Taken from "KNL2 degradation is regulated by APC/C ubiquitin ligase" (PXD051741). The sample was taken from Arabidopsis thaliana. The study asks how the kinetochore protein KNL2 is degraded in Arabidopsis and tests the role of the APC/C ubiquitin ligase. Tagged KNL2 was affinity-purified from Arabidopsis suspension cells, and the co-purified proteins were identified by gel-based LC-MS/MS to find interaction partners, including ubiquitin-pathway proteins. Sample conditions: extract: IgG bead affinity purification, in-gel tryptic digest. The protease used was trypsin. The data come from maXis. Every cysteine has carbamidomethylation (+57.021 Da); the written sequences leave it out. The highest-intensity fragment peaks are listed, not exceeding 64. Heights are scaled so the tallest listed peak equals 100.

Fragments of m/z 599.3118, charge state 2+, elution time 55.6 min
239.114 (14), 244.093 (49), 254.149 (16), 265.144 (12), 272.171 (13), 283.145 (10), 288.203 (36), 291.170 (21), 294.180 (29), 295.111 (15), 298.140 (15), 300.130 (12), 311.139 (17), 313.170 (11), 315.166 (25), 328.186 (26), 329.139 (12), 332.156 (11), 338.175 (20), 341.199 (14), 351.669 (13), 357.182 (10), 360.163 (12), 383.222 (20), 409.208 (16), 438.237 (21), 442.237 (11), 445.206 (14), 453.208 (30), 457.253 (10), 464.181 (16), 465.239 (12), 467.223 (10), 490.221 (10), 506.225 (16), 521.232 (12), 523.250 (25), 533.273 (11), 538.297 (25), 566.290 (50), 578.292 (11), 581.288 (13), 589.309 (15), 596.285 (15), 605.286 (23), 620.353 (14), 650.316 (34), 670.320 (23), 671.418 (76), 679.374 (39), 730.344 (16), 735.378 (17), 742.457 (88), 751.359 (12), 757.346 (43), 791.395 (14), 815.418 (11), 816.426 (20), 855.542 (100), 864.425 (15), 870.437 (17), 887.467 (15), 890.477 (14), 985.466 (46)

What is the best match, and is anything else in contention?
VLDLSFNDFK
Est. probability: 99%

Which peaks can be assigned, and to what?
y2 294.180; y3 409.208; y4 523.250; y5 670.320; y6 757.346; y7 870.437; y8 985.466; b3 328.186; y4-NH3 506.225
Looks chimeric with: DAGVIAGLNVLR, 2+, precursor 599.35. Ions: b3 244.093; y2 288.203; y6 671.418; y7 742.457; y8 855.542